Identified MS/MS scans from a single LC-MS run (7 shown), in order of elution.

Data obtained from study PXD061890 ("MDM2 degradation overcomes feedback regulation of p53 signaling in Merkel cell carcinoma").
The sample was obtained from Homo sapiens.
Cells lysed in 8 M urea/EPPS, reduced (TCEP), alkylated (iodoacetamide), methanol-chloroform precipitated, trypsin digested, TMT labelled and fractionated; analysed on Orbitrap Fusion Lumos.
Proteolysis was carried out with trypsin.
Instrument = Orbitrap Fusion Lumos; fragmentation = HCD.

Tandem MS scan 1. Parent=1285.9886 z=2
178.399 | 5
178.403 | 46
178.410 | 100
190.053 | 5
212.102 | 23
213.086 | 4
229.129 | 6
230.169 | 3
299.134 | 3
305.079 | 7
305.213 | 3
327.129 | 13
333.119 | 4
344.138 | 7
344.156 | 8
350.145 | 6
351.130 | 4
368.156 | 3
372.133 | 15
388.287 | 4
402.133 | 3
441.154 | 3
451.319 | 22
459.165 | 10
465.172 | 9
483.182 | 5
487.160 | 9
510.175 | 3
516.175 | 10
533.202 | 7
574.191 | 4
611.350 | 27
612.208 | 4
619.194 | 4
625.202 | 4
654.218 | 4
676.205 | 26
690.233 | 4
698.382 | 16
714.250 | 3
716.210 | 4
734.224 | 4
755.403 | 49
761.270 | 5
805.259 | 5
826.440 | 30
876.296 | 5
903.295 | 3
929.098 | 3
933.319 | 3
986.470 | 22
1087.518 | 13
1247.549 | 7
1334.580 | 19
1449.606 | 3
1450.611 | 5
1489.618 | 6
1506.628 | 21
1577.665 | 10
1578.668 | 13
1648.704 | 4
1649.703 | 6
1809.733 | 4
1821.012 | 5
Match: [+42.0106]-M[+15.9949]DPNC[+57.0215]SC[+57.0215]AAGDSC[+57.0215]TC[+57.0215]AGSC[+57.0215]K[+304.2071]
ID confidence: 99%
Not ruled out: none in contention
Theoretical neutral mass: 2569.9595 Da
Precursor mass error: +1.2 ppm
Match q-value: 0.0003
Interpreted peaks: b1 190.053, internal PN 212.102, internal DP 213.086, b2 305.079, tag ion 305.213, internal DPN 327.129, internal PNC[+57.0215] 372.133, b3 402.133, y1 451.319, internal PNC[+57.0215]S 459.165, internal DPNC[+57.0215] 487.160, b4 516.175, y2 611.350, b5-64 612.208, internal PNC[+57.0215]SC[+57.0215] 619.194, b5 676.205, internal PNC[+57.0215]SC[+57.0215]A 690.233, y3 698.382, y4 755.403, y5 826.440, y6 986.470, y7 1087.518, y8 1247.549, y9 1334.580, y10 1449.606, y10 M+1 1450.611, y11 1506.628, y12 1577.665, y12 M+1 1578.668, y13 1648.704, y13 M+1 1649.703

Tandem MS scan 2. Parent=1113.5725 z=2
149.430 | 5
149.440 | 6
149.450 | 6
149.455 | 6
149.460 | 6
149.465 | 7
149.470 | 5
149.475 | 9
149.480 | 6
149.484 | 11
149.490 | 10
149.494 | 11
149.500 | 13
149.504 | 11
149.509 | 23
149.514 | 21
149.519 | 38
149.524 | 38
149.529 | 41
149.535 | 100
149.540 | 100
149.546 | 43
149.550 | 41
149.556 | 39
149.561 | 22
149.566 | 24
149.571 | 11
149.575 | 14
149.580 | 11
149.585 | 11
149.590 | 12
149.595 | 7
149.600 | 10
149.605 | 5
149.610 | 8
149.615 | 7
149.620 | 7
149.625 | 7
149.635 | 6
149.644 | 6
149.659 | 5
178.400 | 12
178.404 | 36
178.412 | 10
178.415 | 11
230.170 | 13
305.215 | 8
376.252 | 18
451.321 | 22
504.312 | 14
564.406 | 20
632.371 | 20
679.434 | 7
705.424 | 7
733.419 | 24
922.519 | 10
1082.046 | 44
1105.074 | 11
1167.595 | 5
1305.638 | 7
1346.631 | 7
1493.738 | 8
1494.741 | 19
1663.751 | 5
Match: [+304.2071]-AQQTPTEEDNEDLK[+304.2071]
ID confidence: 90%
Not ruled out: none in contention
Theoretical neutral mass: 2225.1309 Da
Precursor mass error: -0.2 ppm
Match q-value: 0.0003
Interpreted peaks: tag ion 305.215, b1 376.252, y1 451.321, b2 504.312, y2 564.406, b3 632.371, y3 679.434, a4 705.424, b4 733.419, y5 922.519, y10 1493.738

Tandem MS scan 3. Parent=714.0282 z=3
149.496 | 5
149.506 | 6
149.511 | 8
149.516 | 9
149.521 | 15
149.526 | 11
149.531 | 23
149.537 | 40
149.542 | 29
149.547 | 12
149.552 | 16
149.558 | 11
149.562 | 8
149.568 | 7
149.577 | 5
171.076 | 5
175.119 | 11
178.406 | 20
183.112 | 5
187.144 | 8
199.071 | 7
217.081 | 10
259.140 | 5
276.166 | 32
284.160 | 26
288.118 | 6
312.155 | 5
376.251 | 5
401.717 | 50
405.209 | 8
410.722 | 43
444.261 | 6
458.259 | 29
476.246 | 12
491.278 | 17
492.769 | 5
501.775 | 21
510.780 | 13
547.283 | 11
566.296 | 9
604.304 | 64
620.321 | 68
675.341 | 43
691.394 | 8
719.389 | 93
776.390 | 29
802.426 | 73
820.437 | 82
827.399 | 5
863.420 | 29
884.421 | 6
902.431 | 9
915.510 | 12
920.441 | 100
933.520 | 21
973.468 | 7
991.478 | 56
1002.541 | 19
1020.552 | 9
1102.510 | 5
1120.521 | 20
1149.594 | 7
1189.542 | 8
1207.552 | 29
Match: [+304.2071]-ADEVTLSEAGSTAGAAETR
ID confidence: 99%
Not ruled out: none in contention
Theoretical neutral mass: 2139.0616 Da
Precursor mass error: +0.5 ppm
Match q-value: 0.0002
Interpreted peaks: y1 175.119, internal SE-18 199.071, internal SE 217.081, y2-17 259.140, y2 276.166, internal SEA 288.118, b1 376.251, y3 405.209, y4 476.246, b2 491.278, y5 547.283, y6 604.304, b3 620.321, y7 675.341, a4 691.394, b4 719.389, y8 776.390, b5-18 802.426, b5 820.437, y9 863.420, y10-18 902.431, b6-18 915.510, y10 920.441, b6 933.520, y11-18 973.468, y11 991.478, b7-18 1002.541, b7 1020.552, y12-18 1102.510, y12 1120.521, b8 1149.594, y13-18 1189.542, y13 1207.552

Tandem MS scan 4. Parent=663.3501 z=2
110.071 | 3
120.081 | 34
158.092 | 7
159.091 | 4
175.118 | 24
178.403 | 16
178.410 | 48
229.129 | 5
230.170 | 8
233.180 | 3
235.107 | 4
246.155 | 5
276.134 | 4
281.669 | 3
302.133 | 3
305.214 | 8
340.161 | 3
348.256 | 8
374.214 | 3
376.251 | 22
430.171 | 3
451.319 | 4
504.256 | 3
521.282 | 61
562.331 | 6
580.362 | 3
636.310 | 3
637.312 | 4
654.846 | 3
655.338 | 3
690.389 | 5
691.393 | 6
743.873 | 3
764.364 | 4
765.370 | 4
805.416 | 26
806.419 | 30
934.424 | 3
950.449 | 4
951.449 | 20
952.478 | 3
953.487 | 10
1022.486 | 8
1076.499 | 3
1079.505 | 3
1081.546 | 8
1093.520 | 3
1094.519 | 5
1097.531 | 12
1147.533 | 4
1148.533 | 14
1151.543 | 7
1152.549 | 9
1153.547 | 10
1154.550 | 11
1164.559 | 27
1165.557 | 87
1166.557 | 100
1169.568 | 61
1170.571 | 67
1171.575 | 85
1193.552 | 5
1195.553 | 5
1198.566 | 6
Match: [+304.2071]-AWQDFQAR
ID confidence: 99%
Not ruled out: none in contention
Theoretical neutral mass: 1324.6849 Da
Precursor mass error: +0.6 ppm
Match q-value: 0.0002
Interpreted peaks: imm F 120.081, y1-17 158.092, imm W 159.091, y1 175.118, y2-17 229.129, y2 246.155, tag ion 305.214, a1 348.256, y3 374.214, b1 376.251, internal WQD 430.171, y4-17 504.256, y4 521.282, b2 562.331, y5 636.310, b3 690.389, y6 764.364, b4 805.416, y7 950.449, b5 952.478

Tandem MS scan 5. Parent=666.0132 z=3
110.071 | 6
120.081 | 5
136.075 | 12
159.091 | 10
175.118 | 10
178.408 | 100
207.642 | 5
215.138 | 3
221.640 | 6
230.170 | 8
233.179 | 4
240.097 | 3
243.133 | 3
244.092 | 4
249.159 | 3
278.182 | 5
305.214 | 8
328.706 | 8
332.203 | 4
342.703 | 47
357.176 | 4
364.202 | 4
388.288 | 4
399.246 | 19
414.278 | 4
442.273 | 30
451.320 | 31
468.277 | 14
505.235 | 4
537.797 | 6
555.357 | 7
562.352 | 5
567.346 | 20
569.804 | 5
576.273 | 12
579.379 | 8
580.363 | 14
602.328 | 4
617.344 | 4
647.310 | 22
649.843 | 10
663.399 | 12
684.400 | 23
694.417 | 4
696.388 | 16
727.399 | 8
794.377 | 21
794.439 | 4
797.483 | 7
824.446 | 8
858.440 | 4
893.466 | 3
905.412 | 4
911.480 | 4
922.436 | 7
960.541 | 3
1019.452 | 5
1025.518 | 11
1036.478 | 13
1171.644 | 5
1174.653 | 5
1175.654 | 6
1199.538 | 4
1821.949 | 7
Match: [+304.2071]-HLELYNQFAANSER
ID confidence: 99%
Not ruled out: none in contention
Theoretical neutral mass: 1995.0135 Da
Precursor mass error: +2.1 ppm
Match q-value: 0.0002
Interpreted peaks: imm H 110.071, imm F 120.081, imm Y 136.075, y1 175.118, internal LE-28 215.138, b1^2 221.640, internal LE 243.133, b2^2 278.182, tag ion 305.214, b3^2 342.703, b4^2 399.246, a1 414.278, b1 442.273, y4 505.235, b6^2 537.797, b2 555.357, y5 576.273, y6 647.310, b3 684.400, y7 794.377, b4 797.483, y8-17 905.412, y8 922.436, b5 960.541, y9-17 1019.452, y9 1036.478, y10 1199.538

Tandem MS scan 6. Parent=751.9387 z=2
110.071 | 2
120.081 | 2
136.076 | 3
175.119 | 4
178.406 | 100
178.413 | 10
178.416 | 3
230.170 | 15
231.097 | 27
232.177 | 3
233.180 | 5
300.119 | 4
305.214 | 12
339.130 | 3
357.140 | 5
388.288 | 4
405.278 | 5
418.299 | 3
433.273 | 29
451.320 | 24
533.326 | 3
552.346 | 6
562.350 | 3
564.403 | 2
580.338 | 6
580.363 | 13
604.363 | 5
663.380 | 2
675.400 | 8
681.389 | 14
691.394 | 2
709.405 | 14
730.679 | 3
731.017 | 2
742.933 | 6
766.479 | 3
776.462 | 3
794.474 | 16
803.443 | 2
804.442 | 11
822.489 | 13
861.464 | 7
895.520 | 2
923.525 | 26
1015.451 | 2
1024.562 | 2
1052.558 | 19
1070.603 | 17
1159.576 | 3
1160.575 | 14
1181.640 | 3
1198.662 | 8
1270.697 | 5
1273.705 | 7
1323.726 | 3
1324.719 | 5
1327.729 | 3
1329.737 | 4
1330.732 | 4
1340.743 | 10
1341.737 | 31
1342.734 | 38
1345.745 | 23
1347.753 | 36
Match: [+304.2071]-QFTLEEK[+304.2071]
ID confidence: 99%
Not ruled out: none in contention
Theoretical neutral mass: 1501.8637 Da
Precursor mass error: -0.6 ppm
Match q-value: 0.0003
Interpreted peaks: imm F 120.081, tag ion 305.214, a1 405.278, b1 433.273, y1 451.320, a2 552.346, y2-18 562.350, b2 580.338, y2 580.363, b3-18 663.380, b3 681.389, y3-18 691.394, y3 709.405, parent-18^2 742.933, a4 766.479, b4-18 776.462, b4 794.474, y4 822.489, a6 1024.562, b6 1052.558, y6 1070.603
Apparently also in the isolation window: [+304.2071]-IDAAEGPSDIPD (2+, m/z 752.38): y2 231.097, b2 533.326, b3 604.363, b4 675.400, b5 804.442, b6 861.464, b9 1160.575

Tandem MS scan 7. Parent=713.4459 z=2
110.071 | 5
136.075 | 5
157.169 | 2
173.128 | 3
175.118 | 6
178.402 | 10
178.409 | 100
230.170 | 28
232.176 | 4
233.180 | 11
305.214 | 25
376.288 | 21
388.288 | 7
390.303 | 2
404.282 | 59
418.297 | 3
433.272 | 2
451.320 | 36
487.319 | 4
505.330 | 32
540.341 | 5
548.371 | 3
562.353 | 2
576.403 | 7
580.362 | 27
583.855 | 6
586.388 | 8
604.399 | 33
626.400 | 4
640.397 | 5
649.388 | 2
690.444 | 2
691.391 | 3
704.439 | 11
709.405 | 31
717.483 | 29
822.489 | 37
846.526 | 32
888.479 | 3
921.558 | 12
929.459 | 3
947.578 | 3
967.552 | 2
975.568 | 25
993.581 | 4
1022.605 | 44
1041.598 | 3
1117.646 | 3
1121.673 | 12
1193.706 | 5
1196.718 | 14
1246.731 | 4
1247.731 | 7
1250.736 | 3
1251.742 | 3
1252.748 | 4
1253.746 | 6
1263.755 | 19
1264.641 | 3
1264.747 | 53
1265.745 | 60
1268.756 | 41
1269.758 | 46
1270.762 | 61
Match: [+304.2071]-VTVLEEK[+304.2071]
ID confidence: 99%
Not ruled out: none in contention
Theoretical neutral mass: 1424.8736 Da
Precursor mass error: +2.6 ppm
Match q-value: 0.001
Interpreted peaks: tag ion 305.214, a1 376.288, b1 404.282, y1 451.320, b2-18 487.319, b2 505.330, y2-18 562.353, a3 576.403, y2 580.362, b3-18 586.388, b3 604.399, y3-18 691.391, parent-18^2 704.439, y3 709.405, b4 717.483, y4 822.489, b5 846.526, y5 921.558, a6 947.578, b6 975.568, y6 1022.605